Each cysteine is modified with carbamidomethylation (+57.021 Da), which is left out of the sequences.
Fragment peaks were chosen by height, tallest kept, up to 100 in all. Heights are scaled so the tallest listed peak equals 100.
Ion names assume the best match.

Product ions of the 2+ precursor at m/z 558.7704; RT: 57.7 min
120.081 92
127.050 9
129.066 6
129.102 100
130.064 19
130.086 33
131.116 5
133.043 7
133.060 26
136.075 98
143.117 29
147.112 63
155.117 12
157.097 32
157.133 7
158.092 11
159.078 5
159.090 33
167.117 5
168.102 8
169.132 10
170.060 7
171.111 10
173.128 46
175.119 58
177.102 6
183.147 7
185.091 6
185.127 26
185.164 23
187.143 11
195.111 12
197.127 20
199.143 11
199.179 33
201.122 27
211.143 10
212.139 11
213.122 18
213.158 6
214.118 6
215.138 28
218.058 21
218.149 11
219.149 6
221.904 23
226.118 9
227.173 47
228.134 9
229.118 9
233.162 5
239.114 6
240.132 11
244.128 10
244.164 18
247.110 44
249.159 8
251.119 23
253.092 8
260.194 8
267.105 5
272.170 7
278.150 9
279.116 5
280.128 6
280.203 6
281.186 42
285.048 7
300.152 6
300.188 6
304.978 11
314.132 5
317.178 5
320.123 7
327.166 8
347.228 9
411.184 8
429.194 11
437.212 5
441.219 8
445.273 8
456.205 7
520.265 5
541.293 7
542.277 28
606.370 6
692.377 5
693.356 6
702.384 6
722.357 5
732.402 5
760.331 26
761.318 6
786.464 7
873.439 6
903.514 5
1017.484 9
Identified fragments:
immonium F	120.081
a2	129.102
y1-17	130.086
immonium Y	136.075
y1	147.112
b2	157.097
b3-18	226.118
b3	244.128
y2	278.150
internal GFD	320.123
y7^2+	437.212
y3	441.219
y6	760.331
Likeliest peptide: VGSIGFDYMK - confident, 99%
Modified residues: none; Elemental formula: C51H77N11O15S; Calculated monoisotopic mass: 1115.5321 Da; Precursor mass error: -5.3 ppm; Bond coverage: 6 of 9; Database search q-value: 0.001; Precursor neutral mass: 1115.526 Da

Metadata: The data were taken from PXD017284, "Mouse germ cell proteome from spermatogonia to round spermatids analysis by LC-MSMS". The sample derives from Mus musculus. Proteins were subjected to digestion with trypsin. Instrument: Q Exactive HF (fragmentation by HCD).